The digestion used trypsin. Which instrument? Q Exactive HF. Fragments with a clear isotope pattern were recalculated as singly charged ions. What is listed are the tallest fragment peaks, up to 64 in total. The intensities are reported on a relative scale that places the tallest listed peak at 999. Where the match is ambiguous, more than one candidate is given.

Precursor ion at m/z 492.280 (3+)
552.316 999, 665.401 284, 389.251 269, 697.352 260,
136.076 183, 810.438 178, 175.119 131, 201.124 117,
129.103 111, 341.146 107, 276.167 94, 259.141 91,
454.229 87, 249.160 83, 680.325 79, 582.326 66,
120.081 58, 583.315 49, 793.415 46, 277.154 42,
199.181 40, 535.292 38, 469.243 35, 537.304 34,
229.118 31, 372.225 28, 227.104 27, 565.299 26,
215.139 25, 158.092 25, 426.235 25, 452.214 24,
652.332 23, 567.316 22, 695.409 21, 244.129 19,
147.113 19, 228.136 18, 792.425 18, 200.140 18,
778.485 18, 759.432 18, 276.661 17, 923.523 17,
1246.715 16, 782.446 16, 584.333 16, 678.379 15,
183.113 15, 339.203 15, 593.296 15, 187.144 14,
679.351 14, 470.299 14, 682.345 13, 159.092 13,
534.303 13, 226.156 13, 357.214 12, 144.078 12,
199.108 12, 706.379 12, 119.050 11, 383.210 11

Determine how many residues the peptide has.
Its length is 12 residues.

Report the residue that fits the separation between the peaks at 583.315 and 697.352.
The distance between the peaks is 114.037, which fits the residue mass of asparagine (N), 114.043.

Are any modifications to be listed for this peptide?
Nope.

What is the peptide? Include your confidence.
DLKPENLLYLTR
Estimated confidence: near certain
Runners-up: none in contention

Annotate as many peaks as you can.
{"552.316": "y(4)", "665.401": "y(5)", "389.251": "y(3)", "697.352": "b(6)", "136.076": "Y immonium", "810.438": "b(7)", "175.119": "y(1)", "201.124": "a(2)", "341.146": "internal PEN", "276.167": "y(2)", "259.141": "y(2)-NH3", "454.229": "internal PENL", "249.160": "internal LY-CO", "680.325": "b(6)-NH3", "583.315": "b(5)", "793.415": "b(7)-NH3", "277.154": "internal LY", "535.292": "y(4)-NH3", "469.243": "internal KPEN", "229.118": "b(2)", "372.225": "y(3)-NH3", "227.104": "internal PE", "565.299": "b(5)-H2O", "215.139": "internal LT", "158.092": "y(1)-NH3", "567.316": "internal PENLL", "228.136": "internal NL", "792.425": "b(7)-H2O", "200.140": "internal NL-CO", "778.485": "y(6)", "276.661": "y(4)^2", "923.523": "b(8)", "1246.715": "y(10)", "782.446": "a(7)", "339.203": "b(3)-H2O", "187.144": "internal LT-CO", "534.303": "y(4)-H2O", "226.156": "internal KP", "357.214": "b(3)", "199.108": "internal PE-CO"}

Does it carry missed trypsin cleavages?
None.

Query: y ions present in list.
y1, y2, y3, y4, y5, y6 and y10.